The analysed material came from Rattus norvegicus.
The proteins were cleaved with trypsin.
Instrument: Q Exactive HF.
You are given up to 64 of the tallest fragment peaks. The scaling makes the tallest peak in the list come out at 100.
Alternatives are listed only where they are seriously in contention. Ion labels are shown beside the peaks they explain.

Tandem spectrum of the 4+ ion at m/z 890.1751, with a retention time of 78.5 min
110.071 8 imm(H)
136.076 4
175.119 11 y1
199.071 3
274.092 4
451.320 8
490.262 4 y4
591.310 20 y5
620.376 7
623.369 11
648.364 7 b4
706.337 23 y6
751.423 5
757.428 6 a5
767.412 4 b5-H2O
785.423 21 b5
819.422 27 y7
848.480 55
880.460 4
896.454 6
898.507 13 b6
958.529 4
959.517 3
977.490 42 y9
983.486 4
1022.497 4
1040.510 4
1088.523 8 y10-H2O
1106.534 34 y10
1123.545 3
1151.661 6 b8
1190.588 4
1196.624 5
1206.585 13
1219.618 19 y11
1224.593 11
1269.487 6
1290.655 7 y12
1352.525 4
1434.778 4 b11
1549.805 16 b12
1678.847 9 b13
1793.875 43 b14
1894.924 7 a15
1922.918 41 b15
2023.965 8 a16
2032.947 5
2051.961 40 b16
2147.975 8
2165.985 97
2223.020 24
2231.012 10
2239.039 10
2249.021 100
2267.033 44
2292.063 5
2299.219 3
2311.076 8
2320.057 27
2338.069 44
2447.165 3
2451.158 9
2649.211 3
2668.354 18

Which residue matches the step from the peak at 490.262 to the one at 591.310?
The gap comes to 101.048. The residue that fits is threonine (T), residue mass 101.048.

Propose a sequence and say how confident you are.
[+304.2071]-GQGTHLPRPGEDEDEEDTALESALDTSLDR (99%)

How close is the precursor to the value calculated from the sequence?
A theoretical m/z of 890.1754 puts the error at -0.4 ppm.

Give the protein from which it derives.
Inverted formin 2 (Inf2, A0ABK0LVR6), residues 1199 to 1228 (not unique: other genes encoding it, 1).